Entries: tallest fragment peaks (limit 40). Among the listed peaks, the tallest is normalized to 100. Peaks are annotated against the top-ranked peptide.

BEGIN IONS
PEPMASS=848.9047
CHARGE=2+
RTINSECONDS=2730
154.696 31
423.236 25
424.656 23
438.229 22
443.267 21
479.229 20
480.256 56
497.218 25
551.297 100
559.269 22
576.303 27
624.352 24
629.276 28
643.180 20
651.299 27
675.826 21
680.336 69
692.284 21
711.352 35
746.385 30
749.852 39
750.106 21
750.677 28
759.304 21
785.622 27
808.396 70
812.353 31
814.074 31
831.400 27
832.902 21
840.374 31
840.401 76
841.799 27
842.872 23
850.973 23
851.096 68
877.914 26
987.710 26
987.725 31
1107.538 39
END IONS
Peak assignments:
423.24  y3 +TFR
480.26  y4 +G
551.30  y5 +A
680.34  y6 +E
808.40  y7 +Q
1107.54  y10 +DAL
Best hit: EAFNQDALQEAGTFR, probability 0.90
Elemental formula: C73H109N21O26 | Calculated monoisotopic mass: 1695.7853 Da | Error: +5.6 ppm | Matched intensity: 27% | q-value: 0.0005 | Species: Bos taurus | Neutral mass: 1695.795 Da | Stretches of unproven order: E1-Q5, D6-L8, T13-R15

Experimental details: The sample was sourced from Bos taurus. Experimental condition: material: feces; setting: rewilded free-ranging herd, forest and coastal foraging; extract: microbial cell protein, in-gel tryptic digest. Digestion enzyme: trypsin. The instrument used was timsTOF Pro.